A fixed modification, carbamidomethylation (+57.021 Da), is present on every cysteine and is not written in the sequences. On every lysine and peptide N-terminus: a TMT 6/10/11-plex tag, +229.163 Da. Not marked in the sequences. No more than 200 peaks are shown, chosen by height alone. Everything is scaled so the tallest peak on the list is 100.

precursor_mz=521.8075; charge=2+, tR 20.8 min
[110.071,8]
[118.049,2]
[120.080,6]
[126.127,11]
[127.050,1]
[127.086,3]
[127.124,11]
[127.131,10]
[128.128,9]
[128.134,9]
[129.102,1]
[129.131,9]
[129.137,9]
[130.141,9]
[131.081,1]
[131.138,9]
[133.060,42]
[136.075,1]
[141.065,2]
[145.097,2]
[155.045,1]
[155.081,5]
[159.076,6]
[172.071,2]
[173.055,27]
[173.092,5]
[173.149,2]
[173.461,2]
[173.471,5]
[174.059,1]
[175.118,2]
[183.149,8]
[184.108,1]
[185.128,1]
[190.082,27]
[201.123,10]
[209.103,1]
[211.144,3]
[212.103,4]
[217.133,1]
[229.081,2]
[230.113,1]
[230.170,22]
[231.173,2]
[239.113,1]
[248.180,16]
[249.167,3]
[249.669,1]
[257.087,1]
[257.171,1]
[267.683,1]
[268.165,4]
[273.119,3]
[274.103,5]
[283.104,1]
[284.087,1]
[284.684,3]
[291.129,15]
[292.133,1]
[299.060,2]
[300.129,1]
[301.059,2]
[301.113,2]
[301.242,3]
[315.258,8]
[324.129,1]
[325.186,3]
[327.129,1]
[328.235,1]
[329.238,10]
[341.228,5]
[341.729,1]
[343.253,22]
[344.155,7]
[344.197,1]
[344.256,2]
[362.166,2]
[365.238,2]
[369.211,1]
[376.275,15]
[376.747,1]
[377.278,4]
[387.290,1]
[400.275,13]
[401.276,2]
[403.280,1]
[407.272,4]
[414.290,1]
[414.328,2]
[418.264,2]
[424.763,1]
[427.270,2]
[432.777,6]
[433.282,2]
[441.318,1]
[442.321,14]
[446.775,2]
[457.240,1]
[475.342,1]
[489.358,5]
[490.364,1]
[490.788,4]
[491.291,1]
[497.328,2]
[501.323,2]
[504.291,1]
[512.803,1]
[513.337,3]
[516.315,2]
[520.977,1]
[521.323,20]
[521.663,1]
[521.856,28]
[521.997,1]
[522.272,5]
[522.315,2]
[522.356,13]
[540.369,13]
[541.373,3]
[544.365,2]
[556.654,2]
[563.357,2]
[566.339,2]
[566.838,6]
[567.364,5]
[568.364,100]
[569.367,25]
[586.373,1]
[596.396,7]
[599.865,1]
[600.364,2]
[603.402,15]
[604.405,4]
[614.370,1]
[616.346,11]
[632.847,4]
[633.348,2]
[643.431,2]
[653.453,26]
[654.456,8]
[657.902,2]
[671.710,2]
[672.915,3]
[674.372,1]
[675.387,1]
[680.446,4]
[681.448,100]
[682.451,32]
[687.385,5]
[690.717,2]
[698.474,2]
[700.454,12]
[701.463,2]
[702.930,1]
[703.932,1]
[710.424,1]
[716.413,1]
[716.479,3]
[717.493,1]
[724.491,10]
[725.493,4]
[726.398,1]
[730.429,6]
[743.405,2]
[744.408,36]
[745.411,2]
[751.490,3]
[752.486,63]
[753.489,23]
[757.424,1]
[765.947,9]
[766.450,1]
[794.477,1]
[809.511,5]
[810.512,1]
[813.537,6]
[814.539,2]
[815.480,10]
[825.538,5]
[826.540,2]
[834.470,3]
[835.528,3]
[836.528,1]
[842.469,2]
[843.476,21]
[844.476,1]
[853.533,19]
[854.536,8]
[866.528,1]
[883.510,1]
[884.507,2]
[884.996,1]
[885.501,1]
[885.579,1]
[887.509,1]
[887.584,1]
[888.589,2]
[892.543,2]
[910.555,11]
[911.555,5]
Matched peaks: {"133.060": "y(1)", "190.082": "y(2)", "291.129": "y(3)", "362.166": "y(4)", "343.253": "b(1)", "400.275": "b(2)", "497.328": "b(3)", "568.364": "b(4)", "681.448": "b(5)", "752.486": "b(6)", "853.533": "b(7)", "910.555": "b(8)", "172.071": "y(2)-H2O", "173.055": "y(2)-NH3", "273.119": "y(3)-H2O", "274.103": "y(3)-NH3", "344.155": "y(4)-H2O", "457.240": "y(5)-H2O", "835.528": "b(7)-H2O", "892.543": "b(8)-H2O", "315.258": "a(1)", "540.369": "a(4)", "653.453": "a(5)", "724.491": "a(6)", "825.538": "a(7)", "512.803": "precursor-H2O²⁺", "127.086": "int(GP-CO)", "131.081": "int(TG-CO)", "141.065": "int(TG-H2O)", "145.097": "int(AT-CO)", "155.081": "int(GP)", "159.076": "int(TG)", "173.092": "int(AT)", "185.128": "int(AL)", "212.103": "int(ATG-H2O)", "230.113": "int(ATG)", "230.170": "whole tag", "126.127": "reporter", "127.124": "reporter", "127.131": "reporter", "128.128": "reporter", "128.134": "reporter", "129.131": "reporter", "129.137": "reporter", "130.141": "reporter", "131.138": "reporter", "231.173": "whole tag+i", "292.133": "y(3)+i", "344.256": "b(1)+i", "401.276": "b(2)+i", "541.373": "a(4)+i", "569.367": "b(4)+i", "654.456": "a(5)+i", "682.451": "b(5)+i", "725.493": "a(6)+i", "753.489": "b(6)+i", "826.540": "a(7)+i", "836.528": "b(7)-H2O+i", "854.536": "b(7)+i", "911.555": "b(8)+i"}
Plausible peptides: {"IGPALATGN": "99%"}
Formula: C43[13C]4H80N11[15N]O14 | Theoretical neutral mass: 1041.6021 Da | Error: -1.6 ppm | Share of listed intensity explained: 60% | Backbone bonds with an ion: 8 of 8 | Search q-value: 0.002 | From protein: aldehyde dehydrogenase (NAD(+)) (CTHT_0006570, G0RYG1) | Residues: 269-277 | Observed mass: 1041.600 Da

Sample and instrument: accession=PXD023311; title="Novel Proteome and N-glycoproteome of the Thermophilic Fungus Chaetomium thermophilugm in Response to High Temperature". organism=Thermochaetoides thermophila. Conditions of this sample: strain: CGMCC 3.17990; material: mycelium; medium: CCM medium; time: 3 days growth; temperature: 30, 50 and 55 °C mixed in one TMT set; fraction: 10. The peptides come from proteins digested with trypsin. Acquisition: HCD on Q Exactive Plus.